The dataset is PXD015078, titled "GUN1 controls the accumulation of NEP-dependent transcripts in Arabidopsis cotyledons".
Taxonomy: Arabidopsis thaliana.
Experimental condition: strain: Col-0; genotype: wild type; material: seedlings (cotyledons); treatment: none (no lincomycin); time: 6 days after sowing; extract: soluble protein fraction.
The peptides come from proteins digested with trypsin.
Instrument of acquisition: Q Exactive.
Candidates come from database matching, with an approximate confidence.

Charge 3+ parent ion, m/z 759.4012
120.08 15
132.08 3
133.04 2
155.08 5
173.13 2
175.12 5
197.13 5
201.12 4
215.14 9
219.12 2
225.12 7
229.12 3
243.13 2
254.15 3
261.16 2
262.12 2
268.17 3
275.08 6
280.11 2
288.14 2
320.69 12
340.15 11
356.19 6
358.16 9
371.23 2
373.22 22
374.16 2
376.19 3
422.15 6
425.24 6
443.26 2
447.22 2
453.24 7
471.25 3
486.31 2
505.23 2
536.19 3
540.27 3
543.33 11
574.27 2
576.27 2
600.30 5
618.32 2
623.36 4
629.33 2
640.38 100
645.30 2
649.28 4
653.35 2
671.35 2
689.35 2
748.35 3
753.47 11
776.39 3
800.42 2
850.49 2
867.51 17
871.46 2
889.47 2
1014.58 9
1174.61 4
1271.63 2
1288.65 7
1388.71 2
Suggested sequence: ELDLFASLVNC[Carbamidomethyl]FNLPGLPTR (near certain, 99%)
Modifications: carbamidomethylation on C11
Mass error: +6.4 ppm
Bonds covered: 17 of 19
Stretches of unproven order: E1-L2, P18-T19
Ion assignments: 640.38 (y6), 373.22 (y3), 867.51 (y8), 120.08 (Imm-F), 320.69 (y6^2+), 543.33 (y5), 753.47 (y7), 340.15 (b3-H2O), 215.14 (a2), 1014.58 (y9), 358.16 (b3), 1288.65 (y11), 453.24 (b4-H2O), 225.12 (b2-H2O), 275.08 (int NC[Carbamidomethyl]), 356.19 (y3-NH3), 422.15 (int NC[Carbamidomethyl]F), 175.12 (y1), 155.08 (int PG), 600.30 (b5-H2O), 1174.61 (y10), 623.36 (y6-NH3), 201.12 (int SL), 471.25 (b4), 536.19 (int NC[Carbamidomethyl]FN), 229.12 (int LD), 376.19 (int DLF), 268.17 (int LPG), 776.39 (b7), 133.04 (Imm-C(cam)), 871.46 (b8-H2O), 689.35 (b6), 243.13 (b2), 486.31 (y4), 671.35 (b6-H2O), 261.16 (int LF), 618.32 (b5), 262.12 (int FN), 1271.63 (y11-NH3), 889.47 (b8), 447.22 (int DLFA), 173.13 (int SL-CO), 371.23 (int ASLV), 219.12 (int FA)